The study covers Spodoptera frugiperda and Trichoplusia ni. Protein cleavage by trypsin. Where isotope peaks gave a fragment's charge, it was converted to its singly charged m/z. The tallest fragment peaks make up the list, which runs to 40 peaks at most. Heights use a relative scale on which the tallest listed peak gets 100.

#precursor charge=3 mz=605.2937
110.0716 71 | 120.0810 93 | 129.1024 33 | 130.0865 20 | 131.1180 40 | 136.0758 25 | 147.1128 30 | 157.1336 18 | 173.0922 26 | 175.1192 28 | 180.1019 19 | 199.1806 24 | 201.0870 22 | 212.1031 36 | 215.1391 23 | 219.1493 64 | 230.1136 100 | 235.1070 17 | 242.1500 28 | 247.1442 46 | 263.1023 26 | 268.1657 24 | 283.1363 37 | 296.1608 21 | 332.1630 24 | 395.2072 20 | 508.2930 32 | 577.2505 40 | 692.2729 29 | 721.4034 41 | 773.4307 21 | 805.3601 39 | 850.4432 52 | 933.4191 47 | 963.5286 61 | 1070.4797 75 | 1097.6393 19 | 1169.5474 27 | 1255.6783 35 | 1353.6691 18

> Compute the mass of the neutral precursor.
1812.859 Da = 3 × (m/z − 1.00728).

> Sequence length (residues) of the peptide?
Peptide length = 15 residues.

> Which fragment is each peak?
110.0716: H immonium | 173.0922: a2 | 175.1192: y1 | 201.0870: b2 | 296.1608: b3-18 | 332.1630: internal AIM(+15.99) | 577.2505: y4 | 692.2729: y5 | 805.3601: y6 | 933.4191: y7 | 1070.4797: y8 | 1169.5474: y9 | 1353.6691: y11

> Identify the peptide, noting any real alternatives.
EAIM(+15.99)AIVHQLDNQC(+57.02)R, probability 0.99

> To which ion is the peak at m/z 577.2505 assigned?
The peak at m/z 577.2505 belongs to y4, i.e. the last 4 residues (NQCR), charge 1+.

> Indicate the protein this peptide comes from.
SFRICE_000483 (SFRICE_000483, A0A2H1VH60, Spodoptera frugiperda), residues 1092 to 1106; number of other genes with the same peptide: 2.

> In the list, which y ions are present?
y1, y4, y5, y6, y7, y8, y9 and y11.